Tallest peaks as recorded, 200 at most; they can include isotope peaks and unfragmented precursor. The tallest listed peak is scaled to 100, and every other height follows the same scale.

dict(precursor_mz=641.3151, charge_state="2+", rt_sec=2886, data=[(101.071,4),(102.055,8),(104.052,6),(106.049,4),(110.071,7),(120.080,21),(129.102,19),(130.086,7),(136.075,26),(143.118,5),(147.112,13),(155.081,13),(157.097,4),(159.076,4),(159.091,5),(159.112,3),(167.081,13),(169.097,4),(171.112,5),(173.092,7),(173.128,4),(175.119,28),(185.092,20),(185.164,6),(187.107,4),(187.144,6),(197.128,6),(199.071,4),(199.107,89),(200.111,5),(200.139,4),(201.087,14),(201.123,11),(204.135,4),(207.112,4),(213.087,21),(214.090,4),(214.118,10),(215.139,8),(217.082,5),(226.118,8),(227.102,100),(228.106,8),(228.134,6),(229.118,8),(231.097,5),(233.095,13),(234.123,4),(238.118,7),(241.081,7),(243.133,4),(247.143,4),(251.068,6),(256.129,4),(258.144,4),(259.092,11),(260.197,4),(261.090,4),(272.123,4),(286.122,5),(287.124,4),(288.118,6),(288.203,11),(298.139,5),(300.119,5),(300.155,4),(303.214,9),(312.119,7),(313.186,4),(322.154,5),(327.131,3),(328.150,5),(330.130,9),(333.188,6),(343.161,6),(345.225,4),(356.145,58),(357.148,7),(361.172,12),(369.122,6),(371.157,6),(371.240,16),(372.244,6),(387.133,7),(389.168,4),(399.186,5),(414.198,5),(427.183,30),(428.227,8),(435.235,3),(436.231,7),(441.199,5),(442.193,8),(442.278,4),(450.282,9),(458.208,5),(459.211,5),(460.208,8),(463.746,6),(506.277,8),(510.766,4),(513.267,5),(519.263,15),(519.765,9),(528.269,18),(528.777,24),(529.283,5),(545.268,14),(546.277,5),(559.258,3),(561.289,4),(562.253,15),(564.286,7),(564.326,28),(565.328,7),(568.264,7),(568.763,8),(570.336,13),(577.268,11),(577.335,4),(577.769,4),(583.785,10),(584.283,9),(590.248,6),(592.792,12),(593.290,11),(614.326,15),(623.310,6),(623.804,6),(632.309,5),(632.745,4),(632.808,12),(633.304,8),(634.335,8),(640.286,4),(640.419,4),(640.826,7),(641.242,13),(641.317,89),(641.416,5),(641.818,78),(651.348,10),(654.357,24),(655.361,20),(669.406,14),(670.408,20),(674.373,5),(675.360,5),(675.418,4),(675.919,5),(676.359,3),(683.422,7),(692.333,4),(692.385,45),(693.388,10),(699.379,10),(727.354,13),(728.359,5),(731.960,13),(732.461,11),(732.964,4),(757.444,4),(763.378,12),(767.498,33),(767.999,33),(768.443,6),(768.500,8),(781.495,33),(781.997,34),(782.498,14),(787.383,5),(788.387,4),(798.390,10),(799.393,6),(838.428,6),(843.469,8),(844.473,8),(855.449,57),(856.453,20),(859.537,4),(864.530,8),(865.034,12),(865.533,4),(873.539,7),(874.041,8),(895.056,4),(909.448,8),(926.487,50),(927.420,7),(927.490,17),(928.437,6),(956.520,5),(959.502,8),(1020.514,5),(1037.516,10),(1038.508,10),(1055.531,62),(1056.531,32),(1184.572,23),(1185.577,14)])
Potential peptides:
- PEEAYQNFRK, probability 0.99
Precursor error: +0.5 ppm
Intensity explained: 52%
Bonds covered: 9 of 9
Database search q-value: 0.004
Precursor neutral mass: 1280.616 Da
Termini: one end was not made by the enzyme
Labelled peaks: 101.071: imm Q, 102.055: imm E, 120.080: imm F, 129.102: y1-18, 130.086: y1-17, 136.075: imm Y, 147.112: y1, 173.092: internal EA-28, 199.107: a2, 200.111: a2 M+1, 201.087: internal EA, 227.102: b2, 228.106: b2 M+1, 231.097: internal EE-28, 241.081: internal EE-18, 259.092: internal EE, 303.214: y2, 312.119: internal EEA-18, 328.150: a3, 330.130: internal EEA, 356.145: b3, 357.148: b3 M+1, 399.186: a4, 427.183: b4, 428.227: y6^2+, 450.282: y3, 463.746: y7^2+, 519.263: y8-18^2+, 519.765: y8-18^2+ M+1, 528.269: y8^2+, 546.277: internal QNFR, 559.258: b9-18^2+, 562.253: a5, 564.326: y4, 565.328: y4 M+1, 568.264: b9^2+, 568.763: b9^2+ M+1, 583.785: y9-18^2+, 584.283: y9-18^2+ M+1, 590.248: b5, 592.792: y9^2+, 593.290: y9^2+ M+1, 632.309: parent-18^2+, 632.808: parent-17^2+, 633.304: parent-17^2+ M+1, 641.317: parent^2+, 641.818: parent^2+ M+1, 675.360: y5-17, 676.359: y5-17 M+1, 692.385: y5, 693.388: y5 M+1, 838.428: y6-17, 855.449: y6, 856.453: y6 M+1, 926.487: y7, 927.490: y7 M+1, 1037.516: y8-18, 1055.531: y8, 1056.531: y8 M+1, 1184.572: y9, 1185.577: y9 M+1

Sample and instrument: Sample details: organism: Aurantiochytrium limacinum; strain: ATCC MYA-1381. For digestion, trypsin was used. Fragmentation by HCD; spectra measured on Orbitrap Fusion Lumos.